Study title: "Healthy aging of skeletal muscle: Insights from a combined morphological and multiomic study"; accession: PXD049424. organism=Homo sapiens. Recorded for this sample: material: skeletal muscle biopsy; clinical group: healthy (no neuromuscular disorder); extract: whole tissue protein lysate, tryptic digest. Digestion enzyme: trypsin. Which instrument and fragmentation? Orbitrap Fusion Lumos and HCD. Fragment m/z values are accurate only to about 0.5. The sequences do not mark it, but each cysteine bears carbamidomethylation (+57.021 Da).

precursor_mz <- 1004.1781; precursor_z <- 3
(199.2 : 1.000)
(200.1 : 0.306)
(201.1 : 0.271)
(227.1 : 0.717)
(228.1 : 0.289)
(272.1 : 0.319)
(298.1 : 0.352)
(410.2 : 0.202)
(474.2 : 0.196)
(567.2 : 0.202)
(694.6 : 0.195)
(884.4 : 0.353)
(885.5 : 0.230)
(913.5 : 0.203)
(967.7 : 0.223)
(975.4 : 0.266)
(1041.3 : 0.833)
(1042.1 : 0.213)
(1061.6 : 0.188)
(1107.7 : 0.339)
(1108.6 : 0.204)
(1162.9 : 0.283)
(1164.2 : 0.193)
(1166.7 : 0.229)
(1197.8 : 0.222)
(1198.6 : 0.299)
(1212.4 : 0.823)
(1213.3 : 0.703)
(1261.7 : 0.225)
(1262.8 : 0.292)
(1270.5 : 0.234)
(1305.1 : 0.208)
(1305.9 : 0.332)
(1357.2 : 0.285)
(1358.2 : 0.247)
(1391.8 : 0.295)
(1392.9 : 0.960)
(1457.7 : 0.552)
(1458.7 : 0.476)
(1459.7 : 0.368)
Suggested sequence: LLASSDPLAQIAEDKPYAELWMGTHPR as its M+1 isotope - 60%; LLASSDPLAQ(deam)IAEDKPYAELWMGTHPR - 20%
Ion assignments (top candidate): 272.1 [y2 +PR], 567.2 [y5 +GTH], 884.4 [y7 +WM], 1457.7 [y12], 1212.4 [y21^2], 227.1 [b2 +LL], 298.1 [b3 +A], 913.5 [b25^3], 199.2 [a2], 885.5 [y7 M+1], 1458.7 [y12 M+1]